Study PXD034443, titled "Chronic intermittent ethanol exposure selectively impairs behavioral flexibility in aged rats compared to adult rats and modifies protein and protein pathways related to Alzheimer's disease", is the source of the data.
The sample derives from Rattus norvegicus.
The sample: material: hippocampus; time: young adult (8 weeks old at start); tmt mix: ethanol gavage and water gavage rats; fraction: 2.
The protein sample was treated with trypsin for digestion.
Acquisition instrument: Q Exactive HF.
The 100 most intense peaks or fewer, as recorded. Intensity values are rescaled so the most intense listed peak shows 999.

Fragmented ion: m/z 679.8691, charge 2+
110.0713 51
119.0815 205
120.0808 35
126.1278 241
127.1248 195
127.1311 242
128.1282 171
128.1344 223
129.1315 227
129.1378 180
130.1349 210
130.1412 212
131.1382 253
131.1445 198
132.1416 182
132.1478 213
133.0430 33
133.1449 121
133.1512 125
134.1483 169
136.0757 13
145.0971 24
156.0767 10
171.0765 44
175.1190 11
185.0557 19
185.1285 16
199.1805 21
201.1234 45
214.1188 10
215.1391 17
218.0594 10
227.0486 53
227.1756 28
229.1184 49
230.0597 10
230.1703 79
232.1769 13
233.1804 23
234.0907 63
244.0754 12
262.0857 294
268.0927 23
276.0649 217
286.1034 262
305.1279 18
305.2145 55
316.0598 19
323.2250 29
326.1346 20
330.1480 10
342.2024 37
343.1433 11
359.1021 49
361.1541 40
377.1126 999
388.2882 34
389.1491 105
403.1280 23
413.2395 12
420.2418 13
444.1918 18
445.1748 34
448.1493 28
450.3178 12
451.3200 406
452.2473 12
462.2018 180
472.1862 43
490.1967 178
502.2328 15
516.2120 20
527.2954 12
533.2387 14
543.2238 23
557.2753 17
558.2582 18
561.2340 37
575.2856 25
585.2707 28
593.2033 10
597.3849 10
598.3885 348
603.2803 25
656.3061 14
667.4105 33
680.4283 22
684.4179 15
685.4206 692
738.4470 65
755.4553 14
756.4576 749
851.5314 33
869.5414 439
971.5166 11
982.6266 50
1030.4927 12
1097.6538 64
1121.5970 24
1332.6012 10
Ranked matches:
- TC(cam)DILASFK(tmtpro) - confident
Mods: carbamidomethylation on C2 and a TMTpro tag on K9; Chemical formula: C54[13C]7H100N12[15N]2O18S; Calculated monoisotopic mass: 1357.7236 Da; Mass error: +0.0 ppm; Explained intensity: 85%; Protein match: Serpin B6 (Serpinb6a, A0ABK0LM84); Location: 165-173; Organism: Rattus norvegicus; Measured neutral mass: 1357.724 Da; Residues the ladder does not order: T1-C2
Peaks accounted for: 451.3200 y1 | 598.3885 y2 | 685.4206 y3 | 756.4576 y4 | 869.5414 y5 | 982.6266 y6 | 1097.6538 y7 | 262.0857 b2 | 377.1126 b3 | 490.1967 b4 | 603.2803 b5 | 667.4105 y3-18 | 738.4470 y4-18 | 851.5314 y5-18 | 244.0754 b2-18 | 359.1021 b3-18 | 472.1862 b4-18 | 585.2707 b5-18 | 656.3061 b6-18 | 234.0907 a2 | 462.2018 a4 | 575.2856 a5 | 185.1285 int LA | 199.1805 int IL-28 | 201.1234 int DI-28 | 227.1756 int IL | 229.1184 int DI | 276.0649 int C(cam)D | 342.2024 int DIL | 389.1491 int C(cam)DI | 413.2395 int DILA | 502.2328 int C(cam)DIL | 120.0808 Imm-F | 133.0430 Imm-C(cam) | 305.2145 tag ion | 126.1278 reporter | 127.1248 reporter | 127.1311 reporter | 128.1282 reporter | 128.1344 reporter | 129.1315 reporter | 129.1378 reporter | 130.1349 reporter | 130.1412 reporter | 131.1382 reporter | 131.1445 reporter | 132.1416 reporter | 132.1478 reporter | 133.1449 reporter | 133.1512 reporter | 134.1483 reporter